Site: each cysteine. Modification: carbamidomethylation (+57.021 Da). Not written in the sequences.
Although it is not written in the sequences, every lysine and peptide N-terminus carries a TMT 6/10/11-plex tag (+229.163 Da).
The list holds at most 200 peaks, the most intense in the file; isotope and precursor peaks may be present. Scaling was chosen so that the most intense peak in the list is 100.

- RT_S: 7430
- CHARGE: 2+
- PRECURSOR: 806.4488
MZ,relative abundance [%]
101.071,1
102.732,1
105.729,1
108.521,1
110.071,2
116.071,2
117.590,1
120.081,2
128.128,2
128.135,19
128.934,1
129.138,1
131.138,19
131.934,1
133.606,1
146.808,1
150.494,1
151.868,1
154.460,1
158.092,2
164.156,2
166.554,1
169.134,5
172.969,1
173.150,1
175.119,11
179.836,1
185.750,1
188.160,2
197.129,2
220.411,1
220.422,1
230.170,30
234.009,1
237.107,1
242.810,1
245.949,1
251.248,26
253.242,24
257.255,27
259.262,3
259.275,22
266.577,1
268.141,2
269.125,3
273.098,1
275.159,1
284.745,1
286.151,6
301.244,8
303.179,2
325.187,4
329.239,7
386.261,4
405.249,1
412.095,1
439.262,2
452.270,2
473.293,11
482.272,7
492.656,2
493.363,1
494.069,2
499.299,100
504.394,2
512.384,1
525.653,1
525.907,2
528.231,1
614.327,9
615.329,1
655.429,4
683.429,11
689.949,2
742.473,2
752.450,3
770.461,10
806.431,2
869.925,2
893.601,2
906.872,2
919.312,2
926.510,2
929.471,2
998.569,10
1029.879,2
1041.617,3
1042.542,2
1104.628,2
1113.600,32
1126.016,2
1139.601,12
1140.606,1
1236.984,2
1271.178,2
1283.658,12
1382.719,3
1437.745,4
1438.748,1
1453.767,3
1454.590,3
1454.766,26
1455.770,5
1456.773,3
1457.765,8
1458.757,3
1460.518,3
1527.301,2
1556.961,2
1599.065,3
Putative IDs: {"VGSPLSIDDPVQR": 0.99}
PTMs: only the fixed ones
Monoisotopic mass: 1610.8831 Da
Precursor error: -0.0 ppm
Intensity explained: 56%
Backbone bonds with an ion: 9 of 12
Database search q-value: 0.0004
Protein's organism: Mytilus galloprovincialis
Observed mass: 1610.883 Da
Stretches of unproven order: P4-L5, I7-D8, P10-V11
Peak assignments: 175.119 y1; 303.179 y2; 499.299 y4; 614.327 y5; 929.471 y8; 1139.601 y10; 1283.658 y12; 329.239 b1; 386.261 b2; 473.293 b3; 683.429 b5; 770.461 b6; 998.569 b8; 1113.600 b9; 158.092 y1-NH3; 286.151 y2-NH3; 482.272 y4-NH3; 752.450 b6-H2O; 301.244 a1; 169.134 int. PV-CO; 197.129 int. PV; 325.187 int. PVQ; 101.071 imm(Q); 230.170 whole tag; 128.128 reporter ion; 128.135 reporter ion; 129.138 reporter ion; 131.138 reporter ion; 615.329 y5 13C; 1140.606 y10 13C

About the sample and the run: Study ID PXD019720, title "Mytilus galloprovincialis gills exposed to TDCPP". Organism of origin: Mytilus galloprovincialis. Proteolytic enzyme: trypsin. MS used: LTQ Orbitrap Elite.